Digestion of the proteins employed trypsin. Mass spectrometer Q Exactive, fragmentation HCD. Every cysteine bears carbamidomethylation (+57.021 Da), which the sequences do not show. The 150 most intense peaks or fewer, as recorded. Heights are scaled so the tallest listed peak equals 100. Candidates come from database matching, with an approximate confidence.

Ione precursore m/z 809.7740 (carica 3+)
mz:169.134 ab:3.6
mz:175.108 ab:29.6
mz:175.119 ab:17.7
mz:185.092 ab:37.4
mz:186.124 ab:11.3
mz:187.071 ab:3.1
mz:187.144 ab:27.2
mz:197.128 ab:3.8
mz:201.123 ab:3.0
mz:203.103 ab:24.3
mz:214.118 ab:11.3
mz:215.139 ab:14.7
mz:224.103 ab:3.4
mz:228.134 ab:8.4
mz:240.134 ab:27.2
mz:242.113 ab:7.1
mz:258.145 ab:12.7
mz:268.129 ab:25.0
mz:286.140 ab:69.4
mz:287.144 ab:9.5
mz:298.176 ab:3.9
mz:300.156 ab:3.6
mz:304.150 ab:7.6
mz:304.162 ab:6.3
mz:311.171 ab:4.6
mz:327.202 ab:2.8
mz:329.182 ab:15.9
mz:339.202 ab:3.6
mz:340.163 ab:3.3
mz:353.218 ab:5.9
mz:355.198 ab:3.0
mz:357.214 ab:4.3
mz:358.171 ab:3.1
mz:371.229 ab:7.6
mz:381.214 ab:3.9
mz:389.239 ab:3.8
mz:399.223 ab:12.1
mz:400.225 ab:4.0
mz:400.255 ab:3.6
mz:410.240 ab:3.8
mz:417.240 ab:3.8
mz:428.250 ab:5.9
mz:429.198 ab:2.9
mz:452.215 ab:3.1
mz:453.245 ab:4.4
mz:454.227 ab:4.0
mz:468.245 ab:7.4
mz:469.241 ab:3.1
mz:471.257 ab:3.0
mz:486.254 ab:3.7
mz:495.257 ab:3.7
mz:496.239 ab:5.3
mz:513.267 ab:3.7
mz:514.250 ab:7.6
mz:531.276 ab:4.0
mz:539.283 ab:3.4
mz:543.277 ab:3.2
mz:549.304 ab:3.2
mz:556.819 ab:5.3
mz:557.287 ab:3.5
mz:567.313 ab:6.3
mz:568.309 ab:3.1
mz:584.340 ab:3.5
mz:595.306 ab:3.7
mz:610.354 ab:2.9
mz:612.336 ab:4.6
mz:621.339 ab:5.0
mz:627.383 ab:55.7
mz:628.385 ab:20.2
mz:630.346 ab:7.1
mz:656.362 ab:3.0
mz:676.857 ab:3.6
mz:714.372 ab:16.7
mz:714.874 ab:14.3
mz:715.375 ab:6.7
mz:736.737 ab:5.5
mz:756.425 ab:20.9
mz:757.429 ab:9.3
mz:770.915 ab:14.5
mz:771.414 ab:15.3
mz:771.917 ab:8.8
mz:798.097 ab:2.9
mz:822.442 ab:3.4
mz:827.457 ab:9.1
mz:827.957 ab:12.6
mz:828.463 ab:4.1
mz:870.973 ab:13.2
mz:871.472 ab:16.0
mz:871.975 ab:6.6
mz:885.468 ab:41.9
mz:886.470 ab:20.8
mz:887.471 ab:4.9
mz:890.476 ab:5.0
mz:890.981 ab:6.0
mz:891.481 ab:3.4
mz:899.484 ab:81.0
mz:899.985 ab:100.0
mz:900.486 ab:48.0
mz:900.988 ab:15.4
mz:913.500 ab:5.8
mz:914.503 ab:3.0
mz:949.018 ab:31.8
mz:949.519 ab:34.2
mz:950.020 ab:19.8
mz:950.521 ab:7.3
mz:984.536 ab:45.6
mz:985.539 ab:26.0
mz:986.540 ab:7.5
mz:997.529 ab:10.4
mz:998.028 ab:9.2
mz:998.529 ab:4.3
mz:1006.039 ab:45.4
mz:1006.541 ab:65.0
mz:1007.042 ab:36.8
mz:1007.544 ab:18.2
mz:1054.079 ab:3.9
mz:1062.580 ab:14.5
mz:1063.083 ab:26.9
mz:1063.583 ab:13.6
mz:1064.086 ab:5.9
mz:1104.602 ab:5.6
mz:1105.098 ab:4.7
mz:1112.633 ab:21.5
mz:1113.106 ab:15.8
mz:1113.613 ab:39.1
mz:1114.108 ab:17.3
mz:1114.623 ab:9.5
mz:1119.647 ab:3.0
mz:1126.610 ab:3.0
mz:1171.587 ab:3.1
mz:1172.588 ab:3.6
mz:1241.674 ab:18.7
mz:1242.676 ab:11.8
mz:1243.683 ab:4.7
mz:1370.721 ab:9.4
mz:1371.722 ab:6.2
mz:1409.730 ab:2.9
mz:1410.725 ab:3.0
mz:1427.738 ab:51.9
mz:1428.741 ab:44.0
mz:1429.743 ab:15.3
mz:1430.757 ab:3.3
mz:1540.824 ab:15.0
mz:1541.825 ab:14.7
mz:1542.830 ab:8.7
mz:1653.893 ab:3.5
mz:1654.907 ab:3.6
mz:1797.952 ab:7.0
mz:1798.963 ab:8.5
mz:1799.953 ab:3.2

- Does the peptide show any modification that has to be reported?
  No modifications to list.

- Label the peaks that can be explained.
  y1 = 175.119, y2 = 304.162, y5 = 627.383, y6 = 756.425, y7 = 885.468, y8 = 984.536, y9 = 1112.633, y9^2 = 556.819, y10 = 1241.674, y10^2 = 621.339, y11 = 1370.721, y12 = 1427.738, y12^2 = 714.372, y13 = 1540.824, y13^2 = 770.915, y14 = 1653.893, y14^2 = 827.457, y15^2 = 870.973, y16 = 1797.952, y16^2 = 899.484, y17^2 = 949.018, y20^2 = 1113.106, b2 = 203.103, b3 = 304.150, b5 = 531.276, b6 = 630.346, b19^2 = 1006.039, b20^2 = 1062.580, y5-NH3 = 610.354, y11-H2O^2 = 676.857, y12-H2O = 1409.730, y16-H2O^2 = 890.476, y20-NH3^2 = 1104.602, b2-H2O = 185.092, b3-H2O = 286.140, b4-H2O = 399.223, b5-H2O = 513.267, b5-NH3 = 514.250, b6-H2O = 612.336, b19-NH3^2 = 997.529, a2 = 175.108, NV-CO internal = 186.124, GE internal = 187.071, TL-CO internal = 187.144, TL-H2O internal = 197.128, SL internal = 201.123, NV internal = 214.118, TL internal = 215.139, LN internal = 228.134, EK-H2O internal = 240.134, EK internal = 258.145, LGE internal = 300.156, TLN-H2O internal = 311.171, LNV internal = 327.202, TLN internal = 329.182, EKV-H2O internal = 339.202, EKV internal = 357.214, NVGS internal = 358.171, GSLL internal = 371.229, TLNV internal = 428.250, LGEE internal = 429.198, EEKV internal = 486.254, b3-H2O 13C = 287.144, b4-H2O 13C = 400.225, y5 13C = 628.385, y12^2 13C = 714.874, y12^2 13C2 = 715.375, y6 13C = 757.429, y13^2 13C = 771.414, y13^2 13C2 = 771.917, y14^2 13C = 827.957, y14^2 13C2 = 828.463, y15^2 13C = 871.472, y15^2 13C2 = 871.975, y7 13C = 886.470, y7 13C2 = 887.471, y16-H2O^2 13C = 890.981, y16-H2O^2 13C2 = 891.481, y16^2 13C = 899.985, y16^2 13C2 = 900.486, y16^2 13C3 = 900.988, y17^2 13C = 949.519, y17^2 13C2 = 950.020, y17^2 13C3 = 950.521, y8 13C = 985.539, y8 13C2 = 986.540, b19-NH3^2 13C = 998.028, b19-NH3^2 13C2 = 998.529, b19^2 13C = 1006.541, b19^2 13C2 = 1007.042, b19^2 13C3 = 1007.544, b20^2 13C = 1063.083, b20^2 13C2 = 1063.583, b20^2 13C3 = 1064.086, y20-NH3^2 13C = 1105.098, y20^2 13C = 1113.613, y20^2 13C2 = 1114.108, y10 13C = 1242.676, y10 13C2 = 1243.683, y11 13C = 1371.722, y12-H2O 13C = 1410.725, y12 13C = 1428.741, y12 13C2 = 1429.743, y12 13C3 = 1430.757, y13 13C = 1541.825, y13 13C2 = 1542.830, y14 13C = 1654.907, y16 13C = 1798.963, y16 13C2 = 1799.953

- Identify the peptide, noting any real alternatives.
  TTTLNVGSLLGEEKVEEPLIER
Confidence: 99%